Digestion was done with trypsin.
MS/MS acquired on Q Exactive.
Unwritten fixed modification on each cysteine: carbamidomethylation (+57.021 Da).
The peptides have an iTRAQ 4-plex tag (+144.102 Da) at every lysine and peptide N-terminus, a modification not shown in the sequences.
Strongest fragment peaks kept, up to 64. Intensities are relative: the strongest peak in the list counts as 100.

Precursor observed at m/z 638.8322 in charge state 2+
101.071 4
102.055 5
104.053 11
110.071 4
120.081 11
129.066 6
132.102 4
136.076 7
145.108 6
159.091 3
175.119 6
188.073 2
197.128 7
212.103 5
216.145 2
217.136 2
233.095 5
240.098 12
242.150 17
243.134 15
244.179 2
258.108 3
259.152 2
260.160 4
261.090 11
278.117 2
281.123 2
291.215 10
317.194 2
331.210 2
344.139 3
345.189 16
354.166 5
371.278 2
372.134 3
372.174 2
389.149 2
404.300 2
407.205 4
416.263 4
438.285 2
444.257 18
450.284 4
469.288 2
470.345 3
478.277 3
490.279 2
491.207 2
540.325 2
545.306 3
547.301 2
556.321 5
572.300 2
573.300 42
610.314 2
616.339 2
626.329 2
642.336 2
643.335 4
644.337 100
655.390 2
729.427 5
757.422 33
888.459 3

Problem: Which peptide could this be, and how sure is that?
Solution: AEVEAIMEQL
Match confidence: 99%
Lower-ranked matches: nothing close

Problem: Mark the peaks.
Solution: 101.071: immonium Q | 102.055: immonium E | 104.053: immonium M | 132.102: y1 | 145.108: tag ion | 216.145: b1 | 233.095: internal ME-CO | 240.098: internal EQ-H2O | 242.150: y2-H2O | 243.134: y2-NH3 | 258.108: internal EQ | 260.160: y2 | 261.090: internal ME | 317.194: a2 | 345.189: b2 | 372.174: y3-NH3 | 389.149: internal MEQ | 416.263: a3 | 444.257: b3 | 545.306: a4 | 573.300: b4 | 616.339: a5 | 626.329: b5-H2O | 644.337: b5 | 729.427: a6 | 757.422: b6 | 888.459: b7

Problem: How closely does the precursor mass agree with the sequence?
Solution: m/z (calc) = 638.8324; error = -0.3 ppm.